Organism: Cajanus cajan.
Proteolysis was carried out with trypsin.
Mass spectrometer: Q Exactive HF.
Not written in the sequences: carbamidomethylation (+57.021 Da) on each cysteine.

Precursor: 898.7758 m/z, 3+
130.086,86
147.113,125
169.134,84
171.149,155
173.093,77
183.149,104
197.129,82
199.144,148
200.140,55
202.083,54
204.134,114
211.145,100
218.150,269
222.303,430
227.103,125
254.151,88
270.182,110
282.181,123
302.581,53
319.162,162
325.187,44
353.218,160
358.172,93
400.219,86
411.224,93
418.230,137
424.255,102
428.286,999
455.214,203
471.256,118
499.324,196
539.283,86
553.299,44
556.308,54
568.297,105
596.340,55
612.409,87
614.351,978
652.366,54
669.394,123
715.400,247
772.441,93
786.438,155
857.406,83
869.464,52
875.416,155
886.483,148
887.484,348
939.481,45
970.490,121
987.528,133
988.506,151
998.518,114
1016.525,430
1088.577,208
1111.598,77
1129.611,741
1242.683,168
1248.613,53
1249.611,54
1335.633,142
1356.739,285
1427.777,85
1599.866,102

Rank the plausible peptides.
EYKPELDIVSNASCTTNCLAPLAK
Estimated confidence: confident, 99%
Other candidates: none found

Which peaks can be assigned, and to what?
{"y1-NH3+": 130.086, "y1+": 147.113, "y2-H2O+": 200.140, "y2+": 218.150, "int. LAP": 282.181, "int. APLA": 353.218, "y4+": 428.286, "int. PELD": 455.214, "y5+": 499.324, "int. PELDI": 568.297, "y6+": 612.409, "y7+": 772.441, "b7-H2O+": 857.406, "y8-NH3+": 869.464, "b7+": 875.416, "y8+": 886.483, "b8-H2O+": 970.490, "y9+": 987.528, "b8+": 988.506, "y10+": 1088.577, "y11+": 1248.613, "y11+ isotope": 1249.611, "y12+": 1335.633}

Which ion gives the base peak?
Ion y4+ is the peak at m/z 428.286: the last 4 residues (PLAK), charge 1+.

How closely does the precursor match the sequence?
The theoretical m/z is 898.7753, which gives an error of +0.6 ppm.